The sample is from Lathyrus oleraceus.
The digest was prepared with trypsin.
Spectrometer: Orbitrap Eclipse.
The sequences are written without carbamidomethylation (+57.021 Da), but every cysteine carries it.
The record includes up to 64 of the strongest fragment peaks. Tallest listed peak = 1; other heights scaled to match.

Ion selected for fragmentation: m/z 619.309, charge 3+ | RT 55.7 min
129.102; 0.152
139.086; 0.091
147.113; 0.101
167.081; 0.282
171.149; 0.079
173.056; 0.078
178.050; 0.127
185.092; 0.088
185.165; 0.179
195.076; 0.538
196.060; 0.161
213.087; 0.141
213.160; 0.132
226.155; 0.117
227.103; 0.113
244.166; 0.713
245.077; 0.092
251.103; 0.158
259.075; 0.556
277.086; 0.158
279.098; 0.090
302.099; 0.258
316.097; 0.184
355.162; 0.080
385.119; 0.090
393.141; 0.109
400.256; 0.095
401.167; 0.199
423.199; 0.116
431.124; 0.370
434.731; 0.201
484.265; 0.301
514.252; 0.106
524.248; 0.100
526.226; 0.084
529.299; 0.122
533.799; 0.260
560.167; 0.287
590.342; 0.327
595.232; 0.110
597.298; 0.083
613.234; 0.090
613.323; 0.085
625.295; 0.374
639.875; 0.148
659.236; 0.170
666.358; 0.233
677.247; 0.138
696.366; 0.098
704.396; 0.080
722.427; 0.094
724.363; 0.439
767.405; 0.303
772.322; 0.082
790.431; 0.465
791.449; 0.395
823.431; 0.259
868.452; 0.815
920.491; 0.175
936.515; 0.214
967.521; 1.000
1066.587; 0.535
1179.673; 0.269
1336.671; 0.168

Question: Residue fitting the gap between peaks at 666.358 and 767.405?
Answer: Gap: 101.047 | Match: threonine (T) | Residue mass: 101.048

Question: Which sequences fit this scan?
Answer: EM[+15.9949]GDEVLVVTTHEGVPK, 99%

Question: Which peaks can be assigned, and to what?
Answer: 147.113 y1 +K, 244.166 y2 +P, 400.256 y4 +GV, 529.299 y5 +E, 666.358 y6 +H, 767.405 y7 +T, 868.452 y8 +T, 434.731 y8^2, 967.521 y9 +V, 484.265 y9^2, 1066.587 y10 +V, 533.799 y10^2, 1179.673 y11 +L, 590.342 y11^2, 639.875 y12^2 +V, 704.396 y13^2 +E, 277.086 b2 +EM[+15.9949], 677.247 b6, 129.102 y1-H2O, 226.155 y2-H2O, 213.087 b2-CH4SO, 259.075 b2-H2O, 316.097 b3-H2O, 431.124 b4-H2O, 560.167 b5-H2O, 659.236 b6-H2O, 772.322 b7-H2O, 173.056 int GD, 185.165 int VL-CO, 213.160 int VL, 245.077 int DE, 302.099 int GDE, 401.167 int GDEV, 423.199 int HEGV

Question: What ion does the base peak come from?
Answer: What appears at m/z 967.521 is y9, namely the last 9 residues (VTTHEGVPK), charge 1+.

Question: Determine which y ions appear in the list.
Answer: y1, y2, y4, y5, y6, y7, y8, y9, y10, y11, y12 and y13.

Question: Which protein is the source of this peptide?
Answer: Sulfoquinovosyl transferase sqd2 (KIW84_076735, A0A9D4VZ11, Pisum sativum), residues 146 to 162.

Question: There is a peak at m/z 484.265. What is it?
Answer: m/z: 484.265 | Ion: y9^2 | Description: the last 9 residues (VTTHEGVPK), charge 2+